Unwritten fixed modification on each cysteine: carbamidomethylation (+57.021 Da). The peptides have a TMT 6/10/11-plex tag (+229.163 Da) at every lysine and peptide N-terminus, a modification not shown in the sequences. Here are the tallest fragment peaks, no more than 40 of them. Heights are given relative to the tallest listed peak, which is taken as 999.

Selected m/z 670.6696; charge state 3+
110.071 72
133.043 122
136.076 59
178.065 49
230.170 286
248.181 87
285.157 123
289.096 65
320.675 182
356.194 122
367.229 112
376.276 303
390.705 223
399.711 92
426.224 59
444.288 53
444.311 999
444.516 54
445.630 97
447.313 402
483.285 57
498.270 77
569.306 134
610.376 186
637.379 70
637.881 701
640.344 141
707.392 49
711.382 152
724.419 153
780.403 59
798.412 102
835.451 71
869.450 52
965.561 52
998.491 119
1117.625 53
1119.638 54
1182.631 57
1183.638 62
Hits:
* HMAAASAECQNYAK	confident
Mods: only the fixed ones | Elemental formula: C79[13C]8H138N22[15N]2O26S2 | Calculated monoisotopic mass: 2008.9865 Da | Explained intensity: 59% | Taxon: Rattus norvegicus | Measured neutral mass: 2008.987 Da
Identified fragments: 447.313 = y2; 376.276 = y1; 230.170 = intact tag; 390.705 = b6-18^2+; 610.376 = y3; 320.675 = b4^2+; 724.419 = y4; 711.382 = b5; 640.344 = b4; 569.306 = b3; 285.157 = b3^2+; 133.043 = Imm-C(cam); 356.194 = b5^2+; 998.491 = b8; 367.229 = b1; 798.412 = b6; 399.711 = b6^2+; 498.270 = b2; 110.071 = Imm-H; 835.451 = y5-17; 289.096 = CQ internal; 136.076 = Imm-Y; 780.403 = b6-18; 426.224 = b7-18^2+; 869.450 = b7; 707.392 = y4-17

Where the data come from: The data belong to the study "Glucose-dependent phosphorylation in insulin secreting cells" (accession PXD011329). This sample is of Rattus norvegicus origin. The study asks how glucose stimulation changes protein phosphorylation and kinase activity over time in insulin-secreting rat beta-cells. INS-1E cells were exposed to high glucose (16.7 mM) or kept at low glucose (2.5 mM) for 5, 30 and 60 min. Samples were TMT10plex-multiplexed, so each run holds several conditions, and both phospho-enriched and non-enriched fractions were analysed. Conditions of this sample: strain: INS-1E; material: cell lysate; medium: Krebs-Ringer bicarbonate HEPES buffer; multiplexed conditions: high glucose 16.7 mM and low glucose 2.5 mM at 5, 30 and 60 min. Peptides were produced with trypsin as the protease. The mass spectrometer was LTQ Orbitrap Elite.